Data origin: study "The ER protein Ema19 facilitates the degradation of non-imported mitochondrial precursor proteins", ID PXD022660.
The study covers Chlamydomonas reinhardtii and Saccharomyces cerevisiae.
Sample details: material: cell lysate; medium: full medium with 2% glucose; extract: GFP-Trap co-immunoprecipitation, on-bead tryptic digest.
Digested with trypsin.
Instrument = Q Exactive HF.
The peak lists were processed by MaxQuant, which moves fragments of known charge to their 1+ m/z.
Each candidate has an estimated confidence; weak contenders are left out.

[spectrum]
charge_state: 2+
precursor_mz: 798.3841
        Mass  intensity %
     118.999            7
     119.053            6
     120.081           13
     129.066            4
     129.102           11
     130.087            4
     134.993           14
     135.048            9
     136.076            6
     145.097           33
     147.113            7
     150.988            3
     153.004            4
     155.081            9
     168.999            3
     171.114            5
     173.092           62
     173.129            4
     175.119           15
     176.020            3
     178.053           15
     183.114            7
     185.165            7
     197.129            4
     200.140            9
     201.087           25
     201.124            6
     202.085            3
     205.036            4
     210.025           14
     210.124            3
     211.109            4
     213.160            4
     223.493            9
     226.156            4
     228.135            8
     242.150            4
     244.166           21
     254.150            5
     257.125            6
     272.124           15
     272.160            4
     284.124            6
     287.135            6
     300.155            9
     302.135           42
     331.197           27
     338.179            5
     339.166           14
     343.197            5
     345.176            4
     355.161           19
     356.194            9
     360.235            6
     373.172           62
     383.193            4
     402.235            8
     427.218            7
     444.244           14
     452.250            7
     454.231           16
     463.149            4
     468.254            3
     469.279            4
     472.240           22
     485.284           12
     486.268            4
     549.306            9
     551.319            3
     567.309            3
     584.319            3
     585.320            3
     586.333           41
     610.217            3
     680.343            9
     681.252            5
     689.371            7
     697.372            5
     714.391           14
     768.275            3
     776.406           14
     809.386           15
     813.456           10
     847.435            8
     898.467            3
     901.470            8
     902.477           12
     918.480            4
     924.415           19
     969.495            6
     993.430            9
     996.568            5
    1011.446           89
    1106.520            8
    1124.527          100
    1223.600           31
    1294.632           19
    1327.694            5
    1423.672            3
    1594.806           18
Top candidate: TAEAVISDEMFASPK, probability 99%
Precursor error: -0.8 ppm
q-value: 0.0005
Neutral mass: 1594.754 Da
Specificity: one end was not made by the enzyme
Marked peaks: 120.081: Imm-F; 129.102: y1-H2O; 130.087: y1-NH3; 145.097: a2; 147.113: y1; 155.081: b2-H2O; 171.114: int AV; 173.092: b2; 173.129: int IS-CO; 183.114: int IS-H2O; 185.165: int VI-CO; 201.087: int AE; 201.124: int IS; 213.160: int VI; 226.156: y2-H2O; 244.166: y2; 272.124: int AEA; 284.124: b3-H2O; 300.155: int EAV; 302.135: b3; 331.197: y3; 345.176: a4; 355.161: b4-H2O; 373.172: b4; 402.235: y4; 444.244: a5; 454.231: b5-H2O; 463.149: int SDEM; 472.240: b5; 549.306: y5; 567.309: b6-H2O; 585.320: b6; 680.343: y6; 809.386: y7; 924.415: y8; 993.430: y9-H2O; 1011.446: y9; 1106.520: y10-H2O; 1124.527: y10; 1223.600: y11; 1294.632: y12; 1423.672: y13